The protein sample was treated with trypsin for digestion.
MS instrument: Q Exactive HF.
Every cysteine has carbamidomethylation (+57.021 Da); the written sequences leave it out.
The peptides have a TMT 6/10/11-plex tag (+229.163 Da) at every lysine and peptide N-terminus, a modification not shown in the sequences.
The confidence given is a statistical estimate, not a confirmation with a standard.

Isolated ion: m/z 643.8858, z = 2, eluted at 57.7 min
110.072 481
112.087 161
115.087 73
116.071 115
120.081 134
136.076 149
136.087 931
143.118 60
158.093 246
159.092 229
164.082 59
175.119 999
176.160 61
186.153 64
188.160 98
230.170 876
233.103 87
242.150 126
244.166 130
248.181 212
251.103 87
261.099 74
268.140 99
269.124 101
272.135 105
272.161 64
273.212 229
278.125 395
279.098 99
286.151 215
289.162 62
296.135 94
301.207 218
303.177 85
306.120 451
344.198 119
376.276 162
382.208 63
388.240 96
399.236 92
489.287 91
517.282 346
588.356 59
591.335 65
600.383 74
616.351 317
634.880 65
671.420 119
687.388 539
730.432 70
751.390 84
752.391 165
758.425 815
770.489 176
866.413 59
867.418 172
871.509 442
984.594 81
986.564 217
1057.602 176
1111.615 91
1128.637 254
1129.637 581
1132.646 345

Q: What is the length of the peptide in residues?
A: Residues: 10.

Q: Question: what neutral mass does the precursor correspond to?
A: Applying (m/z − 1.00728) × 2 yields 1285.757 Da.

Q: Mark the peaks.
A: 175.119 = y1, 303.177 = y2, 600.383 = y5, 671.420 = y6, 770.489 = y7, 986.564 = y9, 301.207 = b1, 388.240 = b2, 517.282 = b3, 616.351 = b4, 687.388 = b5, 758.425 = b6, 871.509 = b7, 984.594 = b8, 158.093 = y1-NH3, 286.151 = y2-NH3, 399.236 = y3-NH3, 273.212 = a1, 489.287 = a3, 588.356 = a4, 730.432 = a6, 634.880 = p-H2O++, 242.150 = internal LQ, 112.087 = immonium R-NH3, 230.170 = whole tag

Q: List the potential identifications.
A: ASEVAALLQR 0.99

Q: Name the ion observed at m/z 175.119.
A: Peak at m/z 175.119, assigned y1: the last residue (R), charge 1+.

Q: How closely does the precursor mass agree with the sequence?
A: A theoretical m/z of 643.8851 puts the error at +1.1 ppm.

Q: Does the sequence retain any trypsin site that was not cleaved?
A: No missed sites.

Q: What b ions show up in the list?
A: b1, b2, b3, b4, b5, b6, b7 and b8.